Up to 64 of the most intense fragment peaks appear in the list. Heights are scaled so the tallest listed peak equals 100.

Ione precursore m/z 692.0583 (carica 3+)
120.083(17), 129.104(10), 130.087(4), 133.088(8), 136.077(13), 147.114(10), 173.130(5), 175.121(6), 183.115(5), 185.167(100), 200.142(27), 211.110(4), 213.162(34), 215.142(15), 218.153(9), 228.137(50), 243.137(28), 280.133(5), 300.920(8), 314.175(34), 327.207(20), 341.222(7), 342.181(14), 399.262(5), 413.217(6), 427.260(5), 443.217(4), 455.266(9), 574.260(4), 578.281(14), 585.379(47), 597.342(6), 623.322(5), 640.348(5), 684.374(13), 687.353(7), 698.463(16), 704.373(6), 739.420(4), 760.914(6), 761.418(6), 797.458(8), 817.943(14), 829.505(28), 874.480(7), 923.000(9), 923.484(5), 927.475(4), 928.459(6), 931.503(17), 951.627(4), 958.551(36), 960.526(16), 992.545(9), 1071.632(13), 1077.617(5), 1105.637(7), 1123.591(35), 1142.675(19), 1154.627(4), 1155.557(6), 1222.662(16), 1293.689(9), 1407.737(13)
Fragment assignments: y(1)-H2O (129.104), y(1)-NH3 (130.087), imm(Y) (136.077), y(1) (147.114), a(2) (185.167), y(2)-H2O (200.142), b(2) (213.162), y(2) (218.153), b(3) (327.207), INL internal (341.222), NLN internal (342.181), NLNA internal (413.217), INLN internal (455.266), y(5) (597.342), y(6) (684.374), y(12)²⁺ (704.373), y(13)²⁺ (760.914), y(13)²⁺ iso1 (761.418), y(7) (797.458), y(14)²⁺ (817.943), y(15)²⁺ (874.480), y(16)-NH3²⁺ (923.000), y(16)²⁺ (931.503), y(8) (960.526), y(9) (1123.591), y(10) (1222.662), y(11) (1293.689), y(12) (1407.737)
Interpretation: VINLNLNAVYYLSHEIAK
ID confidence: 99%
Modified residues: none | Mass error: +13.1 ppm | Matched intensity: 50% | Observed mass: 2073.153 Da | Stretches of unproven order: V1-I2, H14-I16
Probable second peptide in the scan: IEALEMIPISLR (2+, m/z 692.91): y(1) (175.121), b(2) (243.137), b(3) (314.175), b(4) (427.260), y(5) (585.379), y(6) (698.463), y(7) (829.505), y(8) (958.551), y(9) (1071.632), y(10) (1142.675)

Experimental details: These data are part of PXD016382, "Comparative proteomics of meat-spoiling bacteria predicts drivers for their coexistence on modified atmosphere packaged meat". The sample: material: bacterial cells; medium: meat simulation medium; time: exponential growth phase. The proteins had been digested by trypsin. Peptides were fragmented with HCD and the spectra were recorded on Q Exactive HF-X.